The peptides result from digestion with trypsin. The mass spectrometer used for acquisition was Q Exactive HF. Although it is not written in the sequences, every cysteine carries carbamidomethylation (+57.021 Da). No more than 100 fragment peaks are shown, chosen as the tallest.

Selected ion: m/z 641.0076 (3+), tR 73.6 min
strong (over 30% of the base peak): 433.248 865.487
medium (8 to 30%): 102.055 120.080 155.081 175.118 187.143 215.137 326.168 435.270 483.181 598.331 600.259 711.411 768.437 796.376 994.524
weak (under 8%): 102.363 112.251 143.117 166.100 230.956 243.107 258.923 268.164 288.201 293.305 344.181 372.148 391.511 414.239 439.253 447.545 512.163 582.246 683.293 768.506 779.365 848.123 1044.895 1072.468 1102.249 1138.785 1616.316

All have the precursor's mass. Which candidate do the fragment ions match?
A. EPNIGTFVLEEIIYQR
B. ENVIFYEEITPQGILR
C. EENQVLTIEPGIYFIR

C

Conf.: 0.99
Explained peaks: {"y7": 865.487, "y7 2+": 433.248, "y6": 768.437, "y4": 598.331, "a1": 102.055, "imm(F)": 120.080, "b7-H2O": 796.376, "internal-LT-CO": 187.143, "internal-PG": 155.081, "y1": 175.118, "b5": 600.259, "internal-TIE-H2O": 326.168, "y8": 994.524, "y3": 435.270, "internal-LT": 215.137, "b4-H2O": 483.181, "y5": 711.411, "internal-TIE": 344.181, "b5-H2O": 582.246, "internal-NQ": 243.107, "internal-ENQ": 372.148, "internal-PGI": 268.164, "y2": 288.201}